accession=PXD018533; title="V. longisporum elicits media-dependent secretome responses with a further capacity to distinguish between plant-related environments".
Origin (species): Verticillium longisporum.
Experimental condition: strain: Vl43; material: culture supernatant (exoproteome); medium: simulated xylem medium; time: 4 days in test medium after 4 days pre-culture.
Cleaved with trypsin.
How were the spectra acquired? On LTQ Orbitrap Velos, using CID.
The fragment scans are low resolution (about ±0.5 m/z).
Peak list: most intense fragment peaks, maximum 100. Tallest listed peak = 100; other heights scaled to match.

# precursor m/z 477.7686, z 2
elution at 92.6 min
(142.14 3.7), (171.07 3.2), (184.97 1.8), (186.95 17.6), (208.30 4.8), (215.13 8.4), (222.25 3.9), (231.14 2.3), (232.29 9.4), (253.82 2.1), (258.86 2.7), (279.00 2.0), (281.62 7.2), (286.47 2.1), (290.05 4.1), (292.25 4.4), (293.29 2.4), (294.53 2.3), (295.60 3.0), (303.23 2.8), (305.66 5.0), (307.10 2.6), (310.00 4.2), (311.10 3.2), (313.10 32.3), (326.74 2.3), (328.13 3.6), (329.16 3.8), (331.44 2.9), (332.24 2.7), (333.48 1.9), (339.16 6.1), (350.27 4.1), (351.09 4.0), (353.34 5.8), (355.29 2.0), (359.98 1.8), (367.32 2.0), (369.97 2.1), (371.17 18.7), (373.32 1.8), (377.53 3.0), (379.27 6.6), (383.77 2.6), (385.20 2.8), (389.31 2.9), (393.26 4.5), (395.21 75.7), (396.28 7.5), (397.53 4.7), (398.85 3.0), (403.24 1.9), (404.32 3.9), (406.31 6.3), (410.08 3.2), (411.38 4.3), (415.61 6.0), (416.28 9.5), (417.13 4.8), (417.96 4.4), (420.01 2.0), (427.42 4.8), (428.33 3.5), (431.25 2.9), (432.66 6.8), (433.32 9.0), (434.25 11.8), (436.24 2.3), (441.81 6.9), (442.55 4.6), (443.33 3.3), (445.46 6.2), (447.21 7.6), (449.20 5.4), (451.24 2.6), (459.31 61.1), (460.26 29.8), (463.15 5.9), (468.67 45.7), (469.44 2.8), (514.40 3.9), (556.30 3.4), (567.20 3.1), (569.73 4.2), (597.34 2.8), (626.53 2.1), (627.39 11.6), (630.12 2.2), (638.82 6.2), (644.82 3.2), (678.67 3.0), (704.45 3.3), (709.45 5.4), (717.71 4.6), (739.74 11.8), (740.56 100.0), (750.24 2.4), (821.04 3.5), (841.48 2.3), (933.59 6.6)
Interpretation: ITLADFFK
Estimated confidence: weak, 60%
Interpreted peaks: 556.30 (y4); 627.39 (y5); 740.56 (y6); 841.48 (y7); 215.13 (b2); 514.40 (b5); 186.95 (a2); 371.17 (y6++ or a4); 468.67 (precursor-H2O++)